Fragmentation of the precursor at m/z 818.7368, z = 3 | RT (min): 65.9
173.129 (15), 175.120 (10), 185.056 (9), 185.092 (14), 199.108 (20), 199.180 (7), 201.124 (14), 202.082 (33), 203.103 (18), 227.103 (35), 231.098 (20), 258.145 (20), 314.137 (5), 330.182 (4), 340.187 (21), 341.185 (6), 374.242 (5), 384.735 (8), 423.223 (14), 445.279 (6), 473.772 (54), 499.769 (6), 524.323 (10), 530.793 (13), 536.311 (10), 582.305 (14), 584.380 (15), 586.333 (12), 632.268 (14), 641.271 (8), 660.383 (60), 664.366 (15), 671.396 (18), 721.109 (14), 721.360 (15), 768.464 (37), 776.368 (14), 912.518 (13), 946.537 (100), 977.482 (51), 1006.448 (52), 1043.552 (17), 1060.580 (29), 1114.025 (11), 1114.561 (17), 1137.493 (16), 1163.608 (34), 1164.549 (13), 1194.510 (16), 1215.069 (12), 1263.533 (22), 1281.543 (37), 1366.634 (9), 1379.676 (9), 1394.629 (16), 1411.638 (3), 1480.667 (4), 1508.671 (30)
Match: TEFDREIDMGSLNPGKQLFEK
How sure: firm
Other candidates: -
Chemical formula: C107H168N28O36S
Precursor mass error: -0.4 ppm
Explained intensity: 51%
Bond coverage: 10 of 20
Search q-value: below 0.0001
Protein: Hexokinase-2 (Hk2, O08528)
Residues: 275-295
Observed mass: 2453.189 Da
Matched peaks:
m/z 173.129: internal SL-CO
m/z 201.124: internal SL
m/z 203.103: a2
m/z 231.098: b2
m/z 258.145: y2-H2O
m/z 423.223: y3
m/z 473.772: y8++
m/z 524.323: internal PGKQL
m/z 530.793: y9++
m/z 536.311: y4
m/z 632.268: b5-NH3
m/z 641.271: b11++
m/z 664.366: y5
m/z 946.537: y8
m/z 1006.448: b8
m/z 1043.552: y9-NH3
m/z 1060.580: y9
m/z 1137.493: b9
m/z 1194.510: b10
m/z 1263.533: b11-H2O
m/z 1281.543: b11
m/z 1366.634: a12
m/z 1394.629: b12
m/z 1480.667: a13
m/z 1508.671: b13

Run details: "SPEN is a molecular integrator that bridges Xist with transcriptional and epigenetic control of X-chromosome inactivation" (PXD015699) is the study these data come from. Organism: Mus musculus. Sample conditions: material: nuclear extract; extract: GFP-trap immunoprecipitate. Cleaved with trypsin. Setup: Q Exactive HF-X, HCD.